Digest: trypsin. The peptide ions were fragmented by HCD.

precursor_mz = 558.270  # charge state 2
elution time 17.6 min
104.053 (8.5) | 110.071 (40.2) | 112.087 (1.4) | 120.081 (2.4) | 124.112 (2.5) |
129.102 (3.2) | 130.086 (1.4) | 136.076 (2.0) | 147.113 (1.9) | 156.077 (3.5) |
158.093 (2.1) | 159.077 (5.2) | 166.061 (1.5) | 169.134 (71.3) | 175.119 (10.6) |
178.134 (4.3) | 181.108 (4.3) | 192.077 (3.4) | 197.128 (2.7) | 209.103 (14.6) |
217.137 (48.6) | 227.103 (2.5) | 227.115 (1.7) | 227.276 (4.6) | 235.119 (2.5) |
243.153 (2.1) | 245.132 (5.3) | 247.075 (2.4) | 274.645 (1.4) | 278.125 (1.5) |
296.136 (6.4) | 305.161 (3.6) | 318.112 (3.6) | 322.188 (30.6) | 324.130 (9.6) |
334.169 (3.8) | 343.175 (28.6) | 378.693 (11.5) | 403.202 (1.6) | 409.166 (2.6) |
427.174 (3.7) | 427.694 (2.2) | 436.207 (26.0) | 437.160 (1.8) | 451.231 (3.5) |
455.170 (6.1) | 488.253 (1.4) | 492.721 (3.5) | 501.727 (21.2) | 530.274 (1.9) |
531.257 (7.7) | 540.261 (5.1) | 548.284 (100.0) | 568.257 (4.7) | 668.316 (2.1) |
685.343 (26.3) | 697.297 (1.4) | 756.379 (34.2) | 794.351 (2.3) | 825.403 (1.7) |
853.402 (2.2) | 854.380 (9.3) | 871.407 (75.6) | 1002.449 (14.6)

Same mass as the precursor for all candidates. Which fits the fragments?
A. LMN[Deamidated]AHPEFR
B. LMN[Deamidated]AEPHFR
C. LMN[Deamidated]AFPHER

Answer: A
Series b and y, matched ions: 16 for A, 12 for B and 10 for C.

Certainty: firm, 99%
Labelled peaks:
104.053  M immonium
110.071  H immonium
112.087  R-NH3 immonium
120.081  F immonium
158.093  y1-NH3
175.119  y1
181.108  internal-AH-CO
209.103  internal-AH
217.137  a2
227.103  internal-PE
235.119  internal-HP
245.132  b2
247.075  internal-MN[Deamidated]
274.645  y4++
305.161  y2-NH3
318.112  internal-MN[Deamidated]A
322.188  y2
324.130  internal-N[Deamidated]AH
334.169  y5-H2O++
343.175  y5++
378.693  y6++
427.694  y7-NH3++
436.207  y7++
451.231  y3
455.170  internal-MN[Deamidated]AH
492.721  y8-H2O++
501.727  y8++
530.274  y4-H2O
531.257  y4-NH3
540.261  a5
548.284  y4
568.257  b5
668.316  y5-NH3
685.343  y5
756.379  y6
794.351  b7
853.402  y7-H2O
854.380  y7-NH3
871.407  y7
1002.449  y8